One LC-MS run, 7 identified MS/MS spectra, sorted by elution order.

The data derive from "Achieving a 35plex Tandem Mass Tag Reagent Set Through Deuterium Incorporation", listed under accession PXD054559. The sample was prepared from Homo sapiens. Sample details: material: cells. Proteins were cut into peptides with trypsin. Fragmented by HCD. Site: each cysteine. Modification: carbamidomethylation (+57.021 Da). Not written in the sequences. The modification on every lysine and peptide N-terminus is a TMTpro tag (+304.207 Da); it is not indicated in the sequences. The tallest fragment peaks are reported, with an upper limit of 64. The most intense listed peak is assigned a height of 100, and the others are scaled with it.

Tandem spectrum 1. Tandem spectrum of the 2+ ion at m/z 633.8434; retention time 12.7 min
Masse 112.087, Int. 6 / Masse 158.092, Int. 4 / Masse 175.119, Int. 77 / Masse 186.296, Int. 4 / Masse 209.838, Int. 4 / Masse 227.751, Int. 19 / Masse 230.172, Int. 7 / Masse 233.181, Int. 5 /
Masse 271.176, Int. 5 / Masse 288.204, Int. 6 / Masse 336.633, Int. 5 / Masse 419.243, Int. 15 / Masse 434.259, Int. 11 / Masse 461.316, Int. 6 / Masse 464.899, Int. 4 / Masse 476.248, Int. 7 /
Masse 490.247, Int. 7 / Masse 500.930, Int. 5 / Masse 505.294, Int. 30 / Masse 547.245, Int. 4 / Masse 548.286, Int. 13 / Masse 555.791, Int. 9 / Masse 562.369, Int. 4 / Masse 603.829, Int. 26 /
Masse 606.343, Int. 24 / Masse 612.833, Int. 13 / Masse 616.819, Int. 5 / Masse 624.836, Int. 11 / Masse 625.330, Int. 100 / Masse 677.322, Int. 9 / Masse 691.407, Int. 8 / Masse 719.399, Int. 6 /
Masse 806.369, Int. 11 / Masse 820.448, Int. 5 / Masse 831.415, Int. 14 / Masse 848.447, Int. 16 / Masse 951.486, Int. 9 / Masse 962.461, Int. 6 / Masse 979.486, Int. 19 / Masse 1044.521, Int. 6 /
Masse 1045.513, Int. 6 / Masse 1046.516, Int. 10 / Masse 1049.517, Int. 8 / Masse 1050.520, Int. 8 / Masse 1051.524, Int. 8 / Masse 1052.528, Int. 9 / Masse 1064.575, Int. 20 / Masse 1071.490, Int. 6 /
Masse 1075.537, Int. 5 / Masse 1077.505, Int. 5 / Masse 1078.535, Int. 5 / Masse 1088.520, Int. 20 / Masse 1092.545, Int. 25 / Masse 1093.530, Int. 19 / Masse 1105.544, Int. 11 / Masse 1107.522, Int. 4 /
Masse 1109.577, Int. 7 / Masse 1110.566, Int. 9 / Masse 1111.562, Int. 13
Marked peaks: 625.33 -> precursor-NH3^2+, 175.12 -> y1, 979.49 -> b5, 848.45 -> b4, 419.24 -> y3, 831.42 -> b4-NH3, 548.29 -> y4, 624.84 -> precursor-H2O^2+, 806.37 -> y6, 677.32 -> y5, 951.49 -> a5, 691.41 -> a3, 490.25 -> b5^2+, 719.40 -> b3, 461.32 -> b1, 288.20 -> y2, 962.46 -> b5-NH3, 112.09 -> imm R-NH3, 1075.54 -> b6-NH3, 271.18 -> y2-NH3, 820.45 -> a4, 158.09 -> y1-NH3, 562.37 -> a2
Candidates, best first:
1) REEEMIR: 99%
Backbone bonds with an ion: 6 of 6
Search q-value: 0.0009
Residues whose order the peaks leave open: none

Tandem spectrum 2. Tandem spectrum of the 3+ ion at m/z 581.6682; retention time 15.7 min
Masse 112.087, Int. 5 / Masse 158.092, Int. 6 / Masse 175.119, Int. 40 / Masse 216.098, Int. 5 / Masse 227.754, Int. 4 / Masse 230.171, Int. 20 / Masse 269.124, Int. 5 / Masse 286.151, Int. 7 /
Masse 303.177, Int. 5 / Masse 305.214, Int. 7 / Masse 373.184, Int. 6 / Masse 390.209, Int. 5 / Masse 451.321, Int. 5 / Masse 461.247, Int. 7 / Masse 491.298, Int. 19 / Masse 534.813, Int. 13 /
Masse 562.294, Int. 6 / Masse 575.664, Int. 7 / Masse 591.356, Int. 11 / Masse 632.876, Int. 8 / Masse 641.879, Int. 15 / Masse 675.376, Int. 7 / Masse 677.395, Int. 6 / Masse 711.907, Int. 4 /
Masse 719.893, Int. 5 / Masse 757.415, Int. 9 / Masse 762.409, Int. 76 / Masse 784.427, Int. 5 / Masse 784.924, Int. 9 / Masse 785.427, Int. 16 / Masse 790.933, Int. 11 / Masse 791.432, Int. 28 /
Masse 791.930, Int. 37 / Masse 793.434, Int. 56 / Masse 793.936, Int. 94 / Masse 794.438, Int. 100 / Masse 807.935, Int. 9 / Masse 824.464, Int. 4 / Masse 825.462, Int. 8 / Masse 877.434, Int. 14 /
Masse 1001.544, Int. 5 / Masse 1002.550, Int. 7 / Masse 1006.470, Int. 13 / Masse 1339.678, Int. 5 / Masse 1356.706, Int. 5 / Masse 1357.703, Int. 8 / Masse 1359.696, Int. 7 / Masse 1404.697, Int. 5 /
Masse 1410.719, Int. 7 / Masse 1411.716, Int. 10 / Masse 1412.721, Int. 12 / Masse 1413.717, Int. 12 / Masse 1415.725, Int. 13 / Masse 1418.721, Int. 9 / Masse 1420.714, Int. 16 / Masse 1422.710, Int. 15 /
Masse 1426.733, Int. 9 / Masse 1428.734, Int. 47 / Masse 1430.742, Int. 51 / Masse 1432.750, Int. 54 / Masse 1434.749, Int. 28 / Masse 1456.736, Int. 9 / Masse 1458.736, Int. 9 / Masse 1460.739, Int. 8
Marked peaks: 762.41 -> y7, 175.12 -> y1, 491.30 -> b3^2+, 641.88 -> b6^2+, 877.43 -> y8, 534.81 -> b4^2+, 1006.47 -> y9, 591.36 -> b5^2+, 632.88 -> b6-H2O^2+, 305.21 -> whole tag, 286.15 -> y2-NH3, 575.66 -> precursor-H2O^3+, 675.38 -> y6, 461.25 -> y4, 562.29 -> y5, 677.40 -> b7^2+, 158.09 -> y1-NH3, 373.18 -> y3-NH3, 112.09 -> imm R-NH3, 390.21 -> y3, 303.18 -> y2, 711.91 -> b8-H2O^2+
Candidates, best first:
1) KEDSLTASQR: 99%
Backbone bonds with an ion: 9 of 9
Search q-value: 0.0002
Residues whose order the peaks leave open: none

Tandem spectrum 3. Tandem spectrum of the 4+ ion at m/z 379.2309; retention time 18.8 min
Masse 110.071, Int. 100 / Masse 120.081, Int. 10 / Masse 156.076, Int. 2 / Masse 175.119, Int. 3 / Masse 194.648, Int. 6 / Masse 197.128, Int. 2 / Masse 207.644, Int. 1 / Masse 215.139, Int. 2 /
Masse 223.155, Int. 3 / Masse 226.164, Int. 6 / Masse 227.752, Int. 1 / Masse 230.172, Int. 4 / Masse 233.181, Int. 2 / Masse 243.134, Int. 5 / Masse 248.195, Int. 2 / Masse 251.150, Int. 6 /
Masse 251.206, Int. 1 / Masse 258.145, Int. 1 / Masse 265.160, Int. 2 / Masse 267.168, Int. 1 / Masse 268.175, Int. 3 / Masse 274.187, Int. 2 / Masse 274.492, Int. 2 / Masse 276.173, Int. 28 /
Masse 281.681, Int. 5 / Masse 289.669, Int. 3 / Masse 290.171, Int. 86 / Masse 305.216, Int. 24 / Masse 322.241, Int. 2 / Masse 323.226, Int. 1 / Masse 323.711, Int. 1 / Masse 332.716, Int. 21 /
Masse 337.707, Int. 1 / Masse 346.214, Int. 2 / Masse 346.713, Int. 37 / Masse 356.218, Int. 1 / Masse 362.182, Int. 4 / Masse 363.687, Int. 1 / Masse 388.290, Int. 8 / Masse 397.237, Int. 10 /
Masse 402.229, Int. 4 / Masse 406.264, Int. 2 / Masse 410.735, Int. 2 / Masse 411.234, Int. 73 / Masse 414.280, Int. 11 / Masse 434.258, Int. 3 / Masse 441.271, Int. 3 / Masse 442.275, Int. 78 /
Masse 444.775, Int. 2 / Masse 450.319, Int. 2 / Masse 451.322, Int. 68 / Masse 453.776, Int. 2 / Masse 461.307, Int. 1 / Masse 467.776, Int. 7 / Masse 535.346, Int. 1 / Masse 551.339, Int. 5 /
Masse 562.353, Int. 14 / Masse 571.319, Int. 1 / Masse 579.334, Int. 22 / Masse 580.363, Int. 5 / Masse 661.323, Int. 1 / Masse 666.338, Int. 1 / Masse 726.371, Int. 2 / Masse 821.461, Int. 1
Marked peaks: 110.07 -> imm H, 290.17 -> b2^2+, 442.28 -> b1, 411.23 -> b4^2+, 451.32 -> y1, 346.71 -> b3^2+, 305.22 -> whole tag, 579.33 -> b2, 562.35 -> y2-H2O, 414.28 -> a1, 467.78 -> b5^2+, 251.15 -> int HL, 226.16 -> y1^2+, 580.36 -> y2, 551.34 -> a2, 281.68 -> y2-H2O^2+, 243.13 -> int LE, 402.23 -> b4-H2O^2+, 223.16 -> int HL-CO, 215.14 -> int LE-CO, 274.49 -> b4^3+, 337.71 -> b3-H2O^2+, 356.22 -> int LEL, 821.46 -> b4
Candidates, best first:
1) HHLELEK: 95%
Backbone bonds with an ion: 6 of 6
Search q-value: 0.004
Residues whose order the peaks leave open: none

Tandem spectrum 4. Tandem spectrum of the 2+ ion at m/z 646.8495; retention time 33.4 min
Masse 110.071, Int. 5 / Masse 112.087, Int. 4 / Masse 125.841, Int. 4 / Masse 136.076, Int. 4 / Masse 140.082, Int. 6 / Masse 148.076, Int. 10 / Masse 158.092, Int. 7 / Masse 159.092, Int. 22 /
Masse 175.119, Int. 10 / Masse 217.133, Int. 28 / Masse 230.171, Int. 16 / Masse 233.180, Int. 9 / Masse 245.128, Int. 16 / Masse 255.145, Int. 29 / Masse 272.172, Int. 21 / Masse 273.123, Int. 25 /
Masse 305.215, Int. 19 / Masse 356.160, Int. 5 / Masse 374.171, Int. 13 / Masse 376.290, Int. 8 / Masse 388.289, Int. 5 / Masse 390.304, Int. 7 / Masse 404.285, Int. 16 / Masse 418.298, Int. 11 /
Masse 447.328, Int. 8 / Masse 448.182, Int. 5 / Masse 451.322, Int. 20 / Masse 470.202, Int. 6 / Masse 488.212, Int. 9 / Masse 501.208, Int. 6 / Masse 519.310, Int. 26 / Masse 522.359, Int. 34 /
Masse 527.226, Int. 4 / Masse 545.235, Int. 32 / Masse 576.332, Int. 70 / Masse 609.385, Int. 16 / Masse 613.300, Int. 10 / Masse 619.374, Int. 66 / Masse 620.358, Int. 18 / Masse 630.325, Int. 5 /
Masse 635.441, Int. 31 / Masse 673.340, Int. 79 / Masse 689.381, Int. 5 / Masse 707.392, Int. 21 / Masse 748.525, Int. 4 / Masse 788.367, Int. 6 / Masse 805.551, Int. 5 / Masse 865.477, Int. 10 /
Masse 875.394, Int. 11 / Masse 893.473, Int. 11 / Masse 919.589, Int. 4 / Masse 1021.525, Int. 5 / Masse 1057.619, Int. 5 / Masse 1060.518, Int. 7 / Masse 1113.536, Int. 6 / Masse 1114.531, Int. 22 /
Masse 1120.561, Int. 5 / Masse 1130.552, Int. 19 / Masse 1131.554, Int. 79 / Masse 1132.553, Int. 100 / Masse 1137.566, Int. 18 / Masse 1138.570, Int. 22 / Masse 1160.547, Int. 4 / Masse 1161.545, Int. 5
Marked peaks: 673.34 -> y5, 255.15 -> y2-NH3, 159.09 -> imm W, 272.17 -> y2, 707.39 -> b4, 305.22 -> whole tag, 620.36 -> b3, 893.47 -> b5, 875.39 -> y7, 418.30 -> b1, 175.12 -> y1, 865.48 -> a5, 158.09 -> y1-NH3, 390.30 -> a1, 788.37 -> y6, 1021.53 -> b6, 689.38 -> b4-H2O, 112.09 -> imm R-NH3
Candidates, best first:
1) LSDSWQPR: 99%
Backbone bonds with an ion: 7 of 7
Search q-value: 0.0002
Residues whose order the peaks leave open: none

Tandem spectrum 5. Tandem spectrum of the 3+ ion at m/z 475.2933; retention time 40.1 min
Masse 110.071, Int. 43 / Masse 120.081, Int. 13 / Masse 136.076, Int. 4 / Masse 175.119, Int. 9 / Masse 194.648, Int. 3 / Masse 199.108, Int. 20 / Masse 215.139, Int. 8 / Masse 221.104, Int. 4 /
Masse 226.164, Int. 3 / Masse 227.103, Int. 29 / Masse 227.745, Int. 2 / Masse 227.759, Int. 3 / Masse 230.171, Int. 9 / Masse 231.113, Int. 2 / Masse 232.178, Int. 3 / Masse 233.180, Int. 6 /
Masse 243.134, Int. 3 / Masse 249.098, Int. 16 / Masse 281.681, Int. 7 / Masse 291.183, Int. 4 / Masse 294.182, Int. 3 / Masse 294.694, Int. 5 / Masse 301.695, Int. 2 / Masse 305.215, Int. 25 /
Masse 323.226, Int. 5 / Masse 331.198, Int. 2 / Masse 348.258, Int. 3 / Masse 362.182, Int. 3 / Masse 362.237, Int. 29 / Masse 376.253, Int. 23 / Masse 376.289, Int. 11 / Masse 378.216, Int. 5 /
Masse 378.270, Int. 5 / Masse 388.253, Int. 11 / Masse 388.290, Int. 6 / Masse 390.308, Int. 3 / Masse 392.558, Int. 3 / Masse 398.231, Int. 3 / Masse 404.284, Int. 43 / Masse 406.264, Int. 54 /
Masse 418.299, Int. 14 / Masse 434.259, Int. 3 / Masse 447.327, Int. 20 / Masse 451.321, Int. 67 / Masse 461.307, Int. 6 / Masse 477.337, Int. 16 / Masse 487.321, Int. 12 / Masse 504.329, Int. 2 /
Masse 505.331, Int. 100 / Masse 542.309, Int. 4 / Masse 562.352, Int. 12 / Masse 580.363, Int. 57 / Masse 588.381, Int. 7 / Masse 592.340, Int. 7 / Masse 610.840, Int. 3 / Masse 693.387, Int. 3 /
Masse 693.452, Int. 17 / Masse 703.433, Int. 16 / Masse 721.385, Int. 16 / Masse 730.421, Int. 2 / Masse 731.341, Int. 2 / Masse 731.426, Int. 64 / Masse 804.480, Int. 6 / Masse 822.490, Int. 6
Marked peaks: 505.33 -> b2, 451.32 -> y1, 731.43 -> b4, 580.36 -> y2, 406.26 -> b1, 227.10 -> int PE, 305.22 -> whole tag, 199.11 -> int PE-CO, 693.45 -> y3, 477.34 -> a2, 703.43 -> a4, 562.35 -> y2-H2O, 487.32 -> b2-H2O, 215.14 -> int EI-CO, 281.68 -> y2-H2O^2+, 822.49 -> y4, 804.48 -> y4-H2O, 378.27 -> a1, 226.16 -> y1^2+, 243.13 -> int EI
Candidates, best first:
1) TVPEIEK: 99%
Backbone bonds with an ion: 6 of 6
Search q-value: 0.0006
Residues whose order the peaks leave open: none

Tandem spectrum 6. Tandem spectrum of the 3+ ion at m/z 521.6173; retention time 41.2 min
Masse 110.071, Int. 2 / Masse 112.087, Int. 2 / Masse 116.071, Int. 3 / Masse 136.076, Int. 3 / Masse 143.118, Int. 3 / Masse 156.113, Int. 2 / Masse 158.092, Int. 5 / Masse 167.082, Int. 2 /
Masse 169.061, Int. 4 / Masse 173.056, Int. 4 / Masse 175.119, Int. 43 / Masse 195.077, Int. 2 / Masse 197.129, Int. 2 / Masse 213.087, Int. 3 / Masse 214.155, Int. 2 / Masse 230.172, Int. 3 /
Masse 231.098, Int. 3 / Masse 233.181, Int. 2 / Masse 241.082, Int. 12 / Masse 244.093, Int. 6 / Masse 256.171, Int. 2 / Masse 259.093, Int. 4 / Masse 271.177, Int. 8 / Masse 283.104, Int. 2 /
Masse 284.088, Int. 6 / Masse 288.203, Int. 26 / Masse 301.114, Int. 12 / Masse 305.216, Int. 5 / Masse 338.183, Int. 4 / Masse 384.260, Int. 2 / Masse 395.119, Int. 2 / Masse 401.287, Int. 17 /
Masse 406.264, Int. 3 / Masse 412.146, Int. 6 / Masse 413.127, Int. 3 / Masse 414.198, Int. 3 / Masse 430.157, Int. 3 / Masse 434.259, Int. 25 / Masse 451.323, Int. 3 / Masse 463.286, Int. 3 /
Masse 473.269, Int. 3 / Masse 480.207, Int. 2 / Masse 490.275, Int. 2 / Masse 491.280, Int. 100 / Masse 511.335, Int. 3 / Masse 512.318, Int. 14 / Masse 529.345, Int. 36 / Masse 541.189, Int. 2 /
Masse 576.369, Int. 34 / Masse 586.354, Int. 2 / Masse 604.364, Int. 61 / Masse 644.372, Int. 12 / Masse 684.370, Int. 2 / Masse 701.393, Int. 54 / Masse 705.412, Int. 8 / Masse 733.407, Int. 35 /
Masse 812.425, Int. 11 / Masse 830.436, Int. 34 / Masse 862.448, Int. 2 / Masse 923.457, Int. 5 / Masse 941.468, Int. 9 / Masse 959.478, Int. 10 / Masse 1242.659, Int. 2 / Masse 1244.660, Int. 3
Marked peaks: 491.28 -> b2, 604.36 -> b3, 701.39 -> y6, 175.12 -> y1, 529.35 -> y4, 733.41 -> b4, 830.44 -> y7, 576.37 -> a3, 288.20 -> y2, 434.26 -> b1, 401.29 -> y3, 512.32 -> y4-NH3, 301.11 -> int GDQ, 644.37 -> y5, 241.08 -> int EE-H2O, 812.43 -> y7-H2O, 959.48 -> y8, 941.47 -> y8-H2O, 705.41 -> a4, 271.18 -> y2-NH3, 244.09 -> int DQ, 158.09 -> y1-NH3, 305.22 -> whole tag, 173.06 -> int GD, 259.09 -> int EE, 430.16 -> int EGDQ, 231.10 -> int EE-CO, 511.34 -> y4-H2O, 406.26 -> a1, 463.29 -> a2, 473.27 -> b2-H2O, 414.20 -> int GDQI, 862.45 -> b5, 684.37 -> y6-NH3, 384.26 -> y3-NH3, 586.35 -> b3-H2O, 112.09 -> imm R-NH3
Candidates, best first:
1) EGLEEGDQILR: 99%
Backbone bonds with an ion: 10 of 10
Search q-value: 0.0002
Residues whose order the peaks leave open: none

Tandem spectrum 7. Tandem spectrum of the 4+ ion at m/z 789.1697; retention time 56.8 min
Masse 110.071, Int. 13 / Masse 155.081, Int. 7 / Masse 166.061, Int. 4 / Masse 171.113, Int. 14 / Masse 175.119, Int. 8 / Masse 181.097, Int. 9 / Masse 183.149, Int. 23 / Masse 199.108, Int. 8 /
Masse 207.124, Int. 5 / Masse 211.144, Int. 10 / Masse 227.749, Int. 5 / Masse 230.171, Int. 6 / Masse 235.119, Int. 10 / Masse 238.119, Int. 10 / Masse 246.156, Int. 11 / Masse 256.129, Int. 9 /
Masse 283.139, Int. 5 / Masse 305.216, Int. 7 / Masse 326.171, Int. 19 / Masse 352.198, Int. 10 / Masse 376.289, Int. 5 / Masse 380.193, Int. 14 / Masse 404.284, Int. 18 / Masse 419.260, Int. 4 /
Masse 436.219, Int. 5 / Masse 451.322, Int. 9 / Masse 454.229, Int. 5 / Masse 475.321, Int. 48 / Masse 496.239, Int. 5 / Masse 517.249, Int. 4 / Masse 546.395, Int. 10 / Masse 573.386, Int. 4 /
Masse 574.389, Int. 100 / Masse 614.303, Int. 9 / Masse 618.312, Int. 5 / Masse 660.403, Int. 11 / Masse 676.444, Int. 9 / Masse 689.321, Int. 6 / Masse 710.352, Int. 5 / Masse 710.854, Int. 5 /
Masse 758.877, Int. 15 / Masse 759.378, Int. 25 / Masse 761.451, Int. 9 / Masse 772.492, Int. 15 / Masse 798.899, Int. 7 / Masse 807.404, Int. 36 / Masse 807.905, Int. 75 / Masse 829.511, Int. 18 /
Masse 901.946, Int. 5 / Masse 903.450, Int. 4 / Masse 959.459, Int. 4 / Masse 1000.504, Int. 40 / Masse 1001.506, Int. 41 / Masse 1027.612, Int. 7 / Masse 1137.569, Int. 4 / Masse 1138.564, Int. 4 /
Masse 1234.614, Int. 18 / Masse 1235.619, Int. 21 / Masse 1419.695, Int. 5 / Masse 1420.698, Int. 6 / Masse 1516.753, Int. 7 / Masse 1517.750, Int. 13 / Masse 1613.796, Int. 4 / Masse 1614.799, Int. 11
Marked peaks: 574.39 -> b3, 475.32 -> b2, 1001.51 -> y9 M+1, 1000.50 -> y9, 807.40 -> y16^2+, 759.38 -> y15^2+ M+1, 183.15 -> int PL-CO, 1235.62 -> y11 M+1, 326.17 -> int PLD, 829.51 -> b6, 404.28 -> b1, 1234.61 -> y11, 758.88 -> y15^2+, 772.49 -> b5, 171.11 -> int AV, 380.19 -> int PPGGA, 110.07 -> imm H, 1517.75 -> y15 M+1, 246.16 -> y2, 546.40 -> a3, 235.12 -> int PH, 238.12 -> int PTG-H2O, 211.14 -> int PL, 181.10 -> int PT-H2O, 256.13 -> int PTG, 199.11 -> int PT, 175.12 -> y1, 1516.75 -> y15, 155.08 -> int GP, 1027.61 -> b8, 305.22 -> whole tag, 798.90 -> y16-NH3^2+, 1420.70 -> y14 M+1, 689.32 -> y6, 207.12 -> int PH-CO, 710.85 -> y14^2+ M+1, 454.23 -> int PTGPT, 710.35 -> y14^2+, 376.29 -> a1, 283.14 -> int PGGA, 1419.70 -> y14, 1613.80 -> y16, 903.45 -> y8, 517.25 -> int PGGAPH, 1138.56 -> y10 M+1, 1137.57 -> y10
Candidates, best first:
1) VAVPTGPTPLDSTPPGGAPHPLTGQEEAR: 99%
Backbone bonds with an ion: 16 of 28
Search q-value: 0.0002
Residues whose order the peaks leave open: P4-T5, P7-T8, P9-T13, G16-A18, L22-T23, G24-E27